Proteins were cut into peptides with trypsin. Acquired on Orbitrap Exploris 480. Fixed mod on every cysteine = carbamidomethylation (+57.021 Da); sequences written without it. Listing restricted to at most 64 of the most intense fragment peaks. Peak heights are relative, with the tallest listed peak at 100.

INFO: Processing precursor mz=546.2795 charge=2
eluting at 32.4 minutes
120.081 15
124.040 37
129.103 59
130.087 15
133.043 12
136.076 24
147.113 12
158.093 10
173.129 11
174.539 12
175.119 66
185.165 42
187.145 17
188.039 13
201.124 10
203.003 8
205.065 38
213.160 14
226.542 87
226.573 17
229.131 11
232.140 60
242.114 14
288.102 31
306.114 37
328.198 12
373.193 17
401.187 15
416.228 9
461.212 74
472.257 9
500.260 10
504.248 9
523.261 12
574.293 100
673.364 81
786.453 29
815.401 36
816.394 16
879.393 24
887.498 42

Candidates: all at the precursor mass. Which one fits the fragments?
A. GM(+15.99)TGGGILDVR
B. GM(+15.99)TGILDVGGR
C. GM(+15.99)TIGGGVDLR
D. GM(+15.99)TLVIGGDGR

Option: D; peptide: GM(+15.99)TLVIGGDGR. Per candidate, the matched b and y ions number 5 for A, 6 for B, 6 for C and 9 for D.

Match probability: 0.99
Interpreted peaks:
m/z 158.093: y1-NH3+
m/z 175.119: y1+
m/z 185.165: int. LV-CO
m/z 205.065: b2+
m/z 213.160: int. LV
m/z 232.140: y2+
m/z 242.114: b3-CH4SO+
m/z 288.102: b3-H2O+
m/z 306.114: b3+
m/z 401.187: b4-H2O+
m/z 461.212: y5+
m/z 500.260: b5-H2O+
m/z 574.293: y6+
m/z 673.364: y7+
m/z 786.453: y8+
m/z 887.498: y9+